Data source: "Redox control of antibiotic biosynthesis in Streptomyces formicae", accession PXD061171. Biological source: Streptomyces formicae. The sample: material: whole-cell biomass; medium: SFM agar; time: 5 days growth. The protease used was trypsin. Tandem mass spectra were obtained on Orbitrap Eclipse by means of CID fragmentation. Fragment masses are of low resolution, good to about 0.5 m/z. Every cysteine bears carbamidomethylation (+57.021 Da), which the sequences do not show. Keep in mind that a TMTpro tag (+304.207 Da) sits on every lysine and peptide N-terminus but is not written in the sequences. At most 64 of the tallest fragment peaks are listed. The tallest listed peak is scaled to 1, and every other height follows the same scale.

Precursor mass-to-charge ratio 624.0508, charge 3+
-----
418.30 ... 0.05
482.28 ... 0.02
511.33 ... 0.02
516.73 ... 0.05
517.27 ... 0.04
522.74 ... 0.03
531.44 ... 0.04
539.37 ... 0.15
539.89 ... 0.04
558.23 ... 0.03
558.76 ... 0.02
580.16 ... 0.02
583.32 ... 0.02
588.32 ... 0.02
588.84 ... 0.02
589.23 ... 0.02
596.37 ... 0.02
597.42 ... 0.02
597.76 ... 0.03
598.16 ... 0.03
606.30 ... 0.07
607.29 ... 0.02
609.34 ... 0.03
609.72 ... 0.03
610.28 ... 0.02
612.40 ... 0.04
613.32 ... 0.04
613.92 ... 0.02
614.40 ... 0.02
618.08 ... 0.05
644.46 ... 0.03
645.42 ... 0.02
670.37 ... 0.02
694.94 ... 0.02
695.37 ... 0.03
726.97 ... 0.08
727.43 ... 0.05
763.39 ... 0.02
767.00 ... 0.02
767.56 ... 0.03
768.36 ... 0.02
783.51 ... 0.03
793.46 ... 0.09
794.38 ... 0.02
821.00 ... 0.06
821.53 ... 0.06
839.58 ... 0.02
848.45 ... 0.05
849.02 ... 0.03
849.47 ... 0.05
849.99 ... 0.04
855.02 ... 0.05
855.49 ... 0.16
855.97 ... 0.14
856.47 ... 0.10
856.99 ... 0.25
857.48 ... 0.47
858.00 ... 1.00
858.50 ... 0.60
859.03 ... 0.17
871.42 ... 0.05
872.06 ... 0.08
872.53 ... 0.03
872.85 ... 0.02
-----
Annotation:
m/z 418.30: b1
m/z 531.44: b2
m/z 539.37: b4 2+
m/z 793.46: y7
m/z 794.38: y7 isotope
Candidate sequences:
#1 LLNKPLTGSYR 90%
Molecular formula: C73[13C]14H146N18[15N]4O22; Calculated monoisotopic mass: 1869.1333 Da; Species: Streptomyces formicae